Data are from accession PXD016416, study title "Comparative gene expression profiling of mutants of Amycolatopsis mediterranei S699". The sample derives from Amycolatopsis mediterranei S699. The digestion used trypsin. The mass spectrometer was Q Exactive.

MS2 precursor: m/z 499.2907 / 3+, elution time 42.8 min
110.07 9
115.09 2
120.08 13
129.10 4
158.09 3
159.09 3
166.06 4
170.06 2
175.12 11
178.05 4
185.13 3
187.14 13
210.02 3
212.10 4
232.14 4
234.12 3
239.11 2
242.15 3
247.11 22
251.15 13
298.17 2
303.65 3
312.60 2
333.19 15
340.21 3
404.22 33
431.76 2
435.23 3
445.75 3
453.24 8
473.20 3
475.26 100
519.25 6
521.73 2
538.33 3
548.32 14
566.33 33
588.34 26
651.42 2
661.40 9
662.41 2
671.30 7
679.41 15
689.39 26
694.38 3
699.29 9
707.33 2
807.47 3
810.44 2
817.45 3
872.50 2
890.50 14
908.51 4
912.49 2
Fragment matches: 175.12 -> y(1); 232.14 -> y(2); 333.19 -> y(3); 404.22 -> y(4); 475.26 -> y(5); 588.34 -> y(6); 689.39 -> y(7); 817.45 -> y(8); 251.15 -> b(2); 453.24 -> b(4); 566.33 -> b(5); 679.41 -> b(6); 340.21 -> b(6)^2; 807.47 -> b(7); 908.51 -> b(8); 158.09 -> y(1)-NH3; 435.23 -> b(4)-H2O; 548.32 -> b(5)-H2O; 661.40 -> b(6)-H2O; 890.50 -> b(8)-H2O; 445.75 -> b(8)-H2O^2; 651.42 -> a(6); 185.13 -> int. IA; 239.11 -> int. HT; 242.15 -> int. LQ; 110.07 -> Imm-H
Putative peptide: IHTTLLQTIAATGR
Confidence: 99%
PTMs: none
Chemical formula: C65H114N20O20
Calculated mass: 1494.8518 Da
Intensity explained: 73%
Backbone bonds with an ion: 11 of 13
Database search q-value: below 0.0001
Protein's organism: Amycolatopsis mediterranei
Precursor neutral mass: 1494.850 Da